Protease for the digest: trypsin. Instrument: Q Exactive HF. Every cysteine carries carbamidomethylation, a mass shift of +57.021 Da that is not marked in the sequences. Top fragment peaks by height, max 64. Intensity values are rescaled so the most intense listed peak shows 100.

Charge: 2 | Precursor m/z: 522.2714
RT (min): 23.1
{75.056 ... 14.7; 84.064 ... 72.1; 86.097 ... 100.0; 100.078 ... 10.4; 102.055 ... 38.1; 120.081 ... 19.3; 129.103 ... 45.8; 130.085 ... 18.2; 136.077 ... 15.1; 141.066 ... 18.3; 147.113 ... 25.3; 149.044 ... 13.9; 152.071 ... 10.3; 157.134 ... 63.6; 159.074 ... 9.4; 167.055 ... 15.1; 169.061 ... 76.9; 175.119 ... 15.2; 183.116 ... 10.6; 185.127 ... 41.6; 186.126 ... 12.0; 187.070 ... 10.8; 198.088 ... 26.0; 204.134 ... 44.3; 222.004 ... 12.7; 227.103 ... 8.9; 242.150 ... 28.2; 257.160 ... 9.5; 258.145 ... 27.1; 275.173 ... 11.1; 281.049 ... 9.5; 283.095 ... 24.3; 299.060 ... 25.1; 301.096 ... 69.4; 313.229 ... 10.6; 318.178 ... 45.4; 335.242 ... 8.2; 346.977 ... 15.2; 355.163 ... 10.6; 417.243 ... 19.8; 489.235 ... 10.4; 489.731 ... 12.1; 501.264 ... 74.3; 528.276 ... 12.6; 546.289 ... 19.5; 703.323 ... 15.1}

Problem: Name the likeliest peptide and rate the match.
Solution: LAGVSDPEQK, 99%

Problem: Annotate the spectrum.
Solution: immonium L/I 86.097 | y4 501.264 | a2 157.134 | y1-H2O 129.103 | b2 185.127 | immonium E 102.055 | b3 242.150 | y2-NH3 258.145 | y1 147.113 | y1-NH3 130.085 | y6 703.323 | y2 275.173 | internal-PEQ 355.163 | y2-H2O 257.160

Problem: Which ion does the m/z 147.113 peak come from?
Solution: For m/z 147.113, the assignment is y1: the last residue (K), charge 1+.

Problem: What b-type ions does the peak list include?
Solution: b2 and b3.

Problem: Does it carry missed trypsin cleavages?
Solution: No missed cleavages.

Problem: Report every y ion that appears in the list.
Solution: y1, y2, y4 and y6.